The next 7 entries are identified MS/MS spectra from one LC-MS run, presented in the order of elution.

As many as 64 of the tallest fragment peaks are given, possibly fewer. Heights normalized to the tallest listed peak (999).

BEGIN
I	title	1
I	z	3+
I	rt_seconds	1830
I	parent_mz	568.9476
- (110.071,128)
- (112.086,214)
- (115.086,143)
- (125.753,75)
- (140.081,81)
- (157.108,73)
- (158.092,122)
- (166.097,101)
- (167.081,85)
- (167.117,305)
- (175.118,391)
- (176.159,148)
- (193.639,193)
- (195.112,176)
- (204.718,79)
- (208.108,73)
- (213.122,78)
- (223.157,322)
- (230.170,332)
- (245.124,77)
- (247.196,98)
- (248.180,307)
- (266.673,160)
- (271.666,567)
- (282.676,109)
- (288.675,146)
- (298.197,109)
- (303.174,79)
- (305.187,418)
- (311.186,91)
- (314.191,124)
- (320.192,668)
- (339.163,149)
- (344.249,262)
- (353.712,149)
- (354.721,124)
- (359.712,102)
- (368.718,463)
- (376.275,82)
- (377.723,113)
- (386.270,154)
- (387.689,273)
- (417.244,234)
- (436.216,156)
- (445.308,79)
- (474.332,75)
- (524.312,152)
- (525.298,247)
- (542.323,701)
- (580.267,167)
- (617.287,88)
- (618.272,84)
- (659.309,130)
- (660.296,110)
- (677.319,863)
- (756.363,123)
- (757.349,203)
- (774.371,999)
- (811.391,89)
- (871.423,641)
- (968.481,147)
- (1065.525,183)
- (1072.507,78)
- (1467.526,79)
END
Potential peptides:
#1 (tmt)-RSS(ph)PPPPPSGSSSR (strong)
Formula: C65[13C]4H115N21[15N]O26P | Protein: Zinc finger protein 318 (ZNF318, Q5VUA4) | Protein's organism: Homo sapiens
Ions assigned: immonium R-NH3 (112.086), y1-H2O (157.108), y1-NH3 (158.092), int PP-CO (167.117), y1 (175.118), b1 2+ (193.639), int PP (195.112), intact tag (230.170), y2-NH3 (245.124), b3-H3PO4 2+ (271.666), b4-H3PO4 2+ (320.192), y7 2+ (339.163), b5-H3PO4 2+ (368.718), b1 (386.270), y8 2+ (387.689), b6-H3PO4 2+ (417.244), y4 (436.216), a2 (445.308), b3-H3PO4 (542.323), y6 (580.267), y7-H2O (659.309), y7 (677.319), y8-H2O (756.363), y8-NH3 (757.349), y8 (774.371), y9 (871.423), y10 (968.481), y11 (1065.525)

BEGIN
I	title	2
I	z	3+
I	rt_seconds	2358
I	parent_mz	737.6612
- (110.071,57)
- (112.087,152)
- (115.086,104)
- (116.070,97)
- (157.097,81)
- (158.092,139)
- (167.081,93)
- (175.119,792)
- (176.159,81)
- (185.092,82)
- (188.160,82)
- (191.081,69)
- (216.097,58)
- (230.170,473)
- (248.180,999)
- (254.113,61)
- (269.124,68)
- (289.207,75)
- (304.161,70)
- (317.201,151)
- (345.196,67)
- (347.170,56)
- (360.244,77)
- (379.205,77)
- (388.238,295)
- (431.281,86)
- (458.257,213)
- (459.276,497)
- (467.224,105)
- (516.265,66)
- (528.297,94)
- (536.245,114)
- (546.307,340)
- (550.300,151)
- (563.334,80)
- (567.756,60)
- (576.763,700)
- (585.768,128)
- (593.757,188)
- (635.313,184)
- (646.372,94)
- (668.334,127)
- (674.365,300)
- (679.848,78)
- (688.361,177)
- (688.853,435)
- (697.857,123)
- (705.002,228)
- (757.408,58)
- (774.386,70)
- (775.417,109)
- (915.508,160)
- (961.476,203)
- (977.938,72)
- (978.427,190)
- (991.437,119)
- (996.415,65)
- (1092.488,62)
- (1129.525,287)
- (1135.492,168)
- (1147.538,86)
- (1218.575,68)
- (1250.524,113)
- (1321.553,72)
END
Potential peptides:
#1 (tmt)-SAASQTADGSGC(cam)RVS(ph)YER (strong)
Formula: C82[13C]4H141N27[15N]O36PS | Protein: Rap guanine nucleotide exchange factor 1 (RAPGEF1, Q13905) | Protein's organism: Homo sapiens
Ions assigned: immonium R-NH3 (112.087), y1-NH3 (158.092), y1 (175.119), int SQ (216.097), intact tag (230.170), a1 (289.207), y2 (304.161), b1 (317.201), a2 (360.244), b2 (388.238), a3 (431.281), b3 (459.276), y3 (467.224), b4-H2O (528.297), y4-H3PO4 (536.245), b4 (546.307), y10-H3PO4 2+ (576.763), y5-H3PO4 (635.313), a5 (646.372), b5 (674.365), p-H3PO4 3+ (705.002), b6-H2O (757.408), b6 (775.417), b8 (961.476)

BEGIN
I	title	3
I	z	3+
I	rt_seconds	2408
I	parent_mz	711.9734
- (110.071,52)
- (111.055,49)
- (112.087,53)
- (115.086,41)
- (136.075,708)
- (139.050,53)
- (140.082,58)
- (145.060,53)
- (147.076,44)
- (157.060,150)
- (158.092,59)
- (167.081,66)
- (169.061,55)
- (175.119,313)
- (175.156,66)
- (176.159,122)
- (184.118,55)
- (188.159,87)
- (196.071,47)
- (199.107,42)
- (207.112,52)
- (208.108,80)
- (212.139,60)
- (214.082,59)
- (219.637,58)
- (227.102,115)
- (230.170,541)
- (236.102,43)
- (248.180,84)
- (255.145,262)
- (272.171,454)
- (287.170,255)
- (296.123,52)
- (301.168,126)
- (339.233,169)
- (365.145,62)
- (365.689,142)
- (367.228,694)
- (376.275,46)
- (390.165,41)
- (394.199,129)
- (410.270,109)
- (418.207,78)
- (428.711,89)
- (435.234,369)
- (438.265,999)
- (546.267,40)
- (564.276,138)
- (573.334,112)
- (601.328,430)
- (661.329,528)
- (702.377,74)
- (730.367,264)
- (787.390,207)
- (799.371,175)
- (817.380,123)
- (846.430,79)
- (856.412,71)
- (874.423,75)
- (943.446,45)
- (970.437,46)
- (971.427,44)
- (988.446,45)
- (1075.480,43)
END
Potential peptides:
#1 (tmt)-HAYEGSSSGNSS(ph)PEYPR (strong)
#2 (tmt)-HAYEGSSSGNS(ph)SPEYPR (very weak)
The fragments leave the site open.
Formula: C84[13C]4H130N24[15N]O35P | Protein: Collagen alpha-1(XVII) chain (COL17A1, Q9UMD9) | Protein's organism: Homo sapiens
Ions assigned (top candidate): immonium H (110.071), immonium R-NH3 (112.087), immonium Y (136.075), int GS (145.060), y1-NH3 (158.092), y1 (175.119), b1 2+ (184.118), int PE-CO (199.107), b2 2+ (219.637), int PE (227.102), intact tag (230.170), y2-NH3 (255.145), y2 (272.171), b3 2+ (301.168), a1 (339.233), b4 2+ (365.689), b1 (367.228), int PEY (390.165), b5 2+ (394.199), a2 (410.270), y3-NH3 (418.207), b6-H2O 2+ (428.711), y3 (435.234), b2 (438.265), y4-H2O (546.267), y4 (564.276), a3 (573.334), b3 (601.328), y5 (661.329), a4 (702.377), b4 (730.367), b5 (787.390), y7-H3PO4 (817.380), a6 (846.430), b6-H2O (856.412), b6 (874.423), b7-H2O (943.446), y9-H3PO4 (988.446), y10-H3PO4 (1075.480)

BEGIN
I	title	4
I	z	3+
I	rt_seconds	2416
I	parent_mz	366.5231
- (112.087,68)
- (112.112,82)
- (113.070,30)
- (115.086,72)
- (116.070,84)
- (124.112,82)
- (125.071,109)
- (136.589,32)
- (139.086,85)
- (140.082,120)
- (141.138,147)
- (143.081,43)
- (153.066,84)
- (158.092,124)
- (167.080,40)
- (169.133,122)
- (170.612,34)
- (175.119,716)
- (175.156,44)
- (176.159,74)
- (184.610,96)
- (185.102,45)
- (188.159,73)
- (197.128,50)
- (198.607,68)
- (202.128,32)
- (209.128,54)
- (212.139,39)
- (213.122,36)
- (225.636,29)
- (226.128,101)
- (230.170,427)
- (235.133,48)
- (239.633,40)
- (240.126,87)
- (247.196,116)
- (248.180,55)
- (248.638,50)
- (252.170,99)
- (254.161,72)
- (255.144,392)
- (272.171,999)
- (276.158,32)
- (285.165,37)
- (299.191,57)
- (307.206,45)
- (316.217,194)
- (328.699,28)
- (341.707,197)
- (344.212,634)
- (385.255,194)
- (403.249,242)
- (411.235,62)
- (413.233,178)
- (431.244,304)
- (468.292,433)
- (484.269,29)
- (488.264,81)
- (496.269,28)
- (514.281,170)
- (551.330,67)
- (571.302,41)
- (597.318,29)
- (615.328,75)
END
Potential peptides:
#1 (tmt)-NSTT(ph)LPR (strong)
#2 (tmt)-NST(ph)TLPR (very weak)
The fragments leave the site open.
Formula: C40[13C]4H78N12[15N]O17P | Protein: Vasodilator-stimulated phosphoprotein (VASP, P50552) | Protein's organism: Homo sapiens
Ions assigned (top candidate): immonium R-NH3 (112.087), y2 2+ (136.589), y1-NH3 (158.092), y1 (175.119), intact tag (230.170), y2-H2O (254.161), y2-NH3 (255.144), y2 (272.171), a1 (316.217), b1 (344.212), y3 (385.255), a2 (403.249), b2-H2O (413.233), b2 (431.244), y4-H3PO4 (468.292), b3-H2O (514.281), b4-H3PO4 (615.328)

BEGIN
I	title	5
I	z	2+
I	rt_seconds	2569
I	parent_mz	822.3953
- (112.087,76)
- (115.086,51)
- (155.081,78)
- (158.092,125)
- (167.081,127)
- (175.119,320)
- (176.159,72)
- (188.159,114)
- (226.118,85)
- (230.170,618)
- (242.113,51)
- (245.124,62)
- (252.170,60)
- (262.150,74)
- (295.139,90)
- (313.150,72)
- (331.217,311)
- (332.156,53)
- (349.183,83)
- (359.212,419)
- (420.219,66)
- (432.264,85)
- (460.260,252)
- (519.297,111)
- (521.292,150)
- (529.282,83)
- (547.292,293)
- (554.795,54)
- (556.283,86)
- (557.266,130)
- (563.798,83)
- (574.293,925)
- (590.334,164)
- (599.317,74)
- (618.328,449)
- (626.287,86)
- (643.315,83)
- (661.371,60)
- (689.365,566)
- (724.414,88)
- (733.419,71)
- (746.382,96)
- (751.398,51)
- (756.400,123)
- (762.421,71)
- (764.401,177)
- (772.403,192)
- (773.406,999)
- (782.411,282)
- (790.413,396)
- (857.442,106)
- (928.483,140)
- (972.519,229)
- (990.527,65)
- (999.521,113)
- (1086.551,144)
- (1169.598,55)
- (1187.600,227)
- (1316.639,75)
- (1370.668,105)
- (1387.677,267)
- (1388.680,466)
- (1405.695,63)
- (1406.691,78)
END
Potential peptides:
#1 (tmt)-ETSAATLS(ph)PGASSR (very strong)
Formula: C61[13C]4H112N18[15N]O28P | Protein: Testis-expressed protein 264 (TEX264, Q9Y6I9) | Protein's organism: Homo sapiens
Ions assigned: immonium R-NH3 (112.087), int PG (155.081), y1-NH3 (158.092), y1 (175.119), int PGA (226.118), intact tag (230.170), y2-NH3 (245.124), y2 (262.150), int PGAS (313.150), a1 (331.217), y3-NH3 (332.156), y3 (349.183), b1 (359.212), y4 (420.219), a2 (432.264), b2 (460.260), a3 (519.297), b3-H2O (529.282), b3 (547.292), y6-H2O (556.283), y6-NH3 (557.266), y6 (574.293), a4 (590.334), b4 (618.328), y7-H3PO4 (643.315), a5 (661.371), b5 (689.365), y8-H3PO4 (756.400), a6 (762.421), b6-H2O (772.403), p-H3PO4 2+ (773.406), b6 (790.413), y9-H3PO4 (857.442), y10-H3PO4 (928.483), b8-H3PO4 (972.519), y11-H3PO4 (999.521), y12-H3PO4 (1086.551), y13-H3PO4 (1187.600)

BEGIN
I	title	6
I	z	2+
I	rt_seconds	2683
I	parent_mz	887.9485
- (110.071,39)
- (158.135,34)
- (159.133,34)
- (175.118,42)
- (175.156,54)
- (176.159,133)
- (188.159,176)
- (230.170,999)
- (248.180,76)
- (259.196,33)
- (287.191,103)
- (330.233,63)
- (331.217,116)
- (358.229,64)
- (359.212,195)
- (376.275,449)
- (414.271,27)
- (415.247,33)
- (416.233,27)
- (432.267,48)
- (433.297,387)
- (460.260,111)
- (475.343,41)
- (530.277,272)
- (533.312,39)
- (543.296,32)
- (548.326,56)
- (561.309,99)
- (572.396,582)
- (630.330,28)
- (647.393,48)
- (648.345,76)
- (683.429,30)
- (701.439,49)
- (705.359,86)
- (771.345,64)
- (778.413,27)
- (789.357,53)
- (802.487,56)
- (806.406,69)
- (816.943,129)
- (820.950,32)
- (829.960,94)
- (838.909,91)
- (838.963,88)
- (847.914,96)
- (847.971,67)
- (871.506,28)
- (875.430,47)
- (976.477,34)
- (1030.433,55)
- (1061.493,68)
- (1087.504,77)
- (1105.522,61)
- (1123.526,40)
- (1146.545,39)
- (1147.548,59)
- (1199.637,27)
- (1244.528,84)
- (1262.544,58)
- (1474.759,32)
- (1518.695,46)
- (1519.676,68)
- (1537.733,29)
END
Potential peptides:
#1 (tmt)-ETTSGTS(ph)TEPVK(tmt) (strong)
Formula: C66[13C]8H126N15[15N]2O30P | Protein: Cyclin-dependent kinase 12 (CDK12, Q9NYV4) | Protein's organism: Homo sapiens
Ions assigned: intact tag (230.170), a1 (331.217), b1 (359.212), y1 (376.275), a2 (432.267), b2 (460.260), y2 (475.343), a3 (533.312), b3-H2O (543.296), b3 (561.309), y3 (572.396), b4-H2O (630.330), b4 (648.345), y4-H2O (683.429), y4 (701.439), b5 (705.359), a6 (778.413), y5 (802.487), b6 (806.406), p-H3PO4 2+ (838.963), y6-H3PO4 (871.506), b7-H3PO4 (875.430), b8-H3PO4 (976.477), b9-H3PO4 (1105.522)

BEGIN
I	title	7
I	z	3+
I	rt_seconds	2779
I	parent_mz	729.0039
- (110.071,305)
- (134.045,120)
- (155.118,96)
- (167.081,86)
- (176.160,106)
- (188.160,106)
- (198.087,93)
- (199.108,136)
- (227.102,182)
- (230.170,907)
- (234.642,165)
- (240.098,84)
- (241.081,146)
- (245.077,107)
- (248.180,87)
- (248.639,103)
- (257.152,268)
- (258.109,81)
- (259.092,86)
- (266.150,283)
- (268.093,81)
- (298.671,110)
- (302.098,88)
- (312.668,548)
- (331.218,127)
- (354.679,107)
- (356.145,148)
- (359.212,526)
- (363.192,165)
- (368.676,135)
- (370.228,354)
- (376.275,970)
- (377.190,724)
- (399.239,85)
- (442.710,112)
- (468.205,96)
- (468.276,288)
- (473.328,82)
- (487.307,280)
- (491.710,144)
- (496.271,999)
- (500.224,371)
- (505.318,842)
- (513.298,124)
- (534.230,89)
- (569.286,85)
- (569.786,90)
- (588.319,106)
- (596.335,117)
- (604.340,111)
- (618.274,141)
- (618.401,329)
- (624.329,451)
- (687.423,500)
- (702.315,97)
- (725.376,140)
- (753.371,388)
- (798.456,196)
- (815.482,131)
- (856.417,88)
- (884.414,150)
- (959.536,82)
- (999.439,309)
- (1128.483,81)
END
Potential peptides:
#1 (tmt)-EHQEMDEGSQS(ph)LEK(tmt) (strong)
Formula: C81[13C]8H144N21[15N]2O36PS | Protein: Protein ELYS (AHCTF1, Q8WYP5) | Protein's organism: Homo sapiens
Ions assigned: immonium H (110.071), intact tag (230.170), int QE-H2O (240.098), int DE (245.077), b2 2+ (248.639), int QE (258.109), int DEG (302.098), b3 2+ (312.668), a1 (331.218), b1 (359.212), b4-NH3 2+ (368.676), y1 (376.275), b4 2+ (377.190), b5 2+ (442.710), a2 (468.276), y2-H2O (487.307), b6-NH3 2+ (491.710), b2 (496.271), b6 2+ (500.224), y2 (505.318), a3 (596.335), y3 (618.401), b3 (624.329), y4-H3PO4 (687.423), a4 (725.376), b4 (753.371), y5-H3PO4 (815.482), a5 (856.417), b5 (884.414), y7-H3PO4 (959.536), b6 (999.439), b7 (1128.483)

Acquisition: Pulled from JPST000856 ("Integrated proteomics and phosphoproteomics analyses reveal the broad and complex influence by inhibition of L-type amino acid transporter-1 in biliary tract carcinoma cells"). Sample from Homo sapiens. Proteolytic enzyme: trypsin. Run on Q Exactive.